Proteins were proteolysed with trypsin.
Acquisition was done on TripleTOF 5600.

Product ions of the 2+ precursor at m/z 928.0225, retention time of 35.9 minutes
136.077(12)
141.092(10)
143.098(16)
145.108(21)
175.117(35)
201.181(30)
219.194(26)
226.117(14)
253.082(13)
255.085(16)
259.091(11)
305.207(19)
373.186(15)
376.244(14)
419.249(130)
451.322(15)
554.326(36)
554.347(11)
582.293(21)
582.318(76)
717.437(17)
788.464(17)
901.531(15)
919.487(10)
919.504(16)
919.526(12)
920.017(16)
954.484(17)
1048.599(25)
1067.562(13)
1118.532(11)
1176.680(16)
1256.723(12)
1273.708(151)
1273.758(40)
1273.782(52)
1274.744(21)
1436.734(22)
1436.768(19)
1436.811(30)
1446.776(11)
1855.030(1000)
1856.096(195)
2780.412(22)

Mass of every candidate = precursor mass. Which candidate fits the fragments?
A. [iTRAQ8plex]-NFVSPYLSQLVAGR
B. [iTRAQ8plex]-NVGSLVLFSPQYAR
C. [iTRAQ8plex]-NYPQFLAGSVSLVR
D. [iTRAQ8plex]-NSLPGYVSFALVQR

C, which is [iTRAQ8plex]-NYPQFLAGSVSLVR.

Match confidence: 99%
Fragment assignments: 136.077 immonium Y; 175.117 y1; 305.207 intact tag; 419.249 b1; 554.326 a2; 582.318 b2; 717.437 y7; 788.464 y8; 901.531 y9; 919.504 parent-NH3^2; 954.484 b5; 1048.599 y10; 1067.562 b6; 1176.680 y11; 1256.723 y12-NH3; 1273.708 y12; 1436.811 y13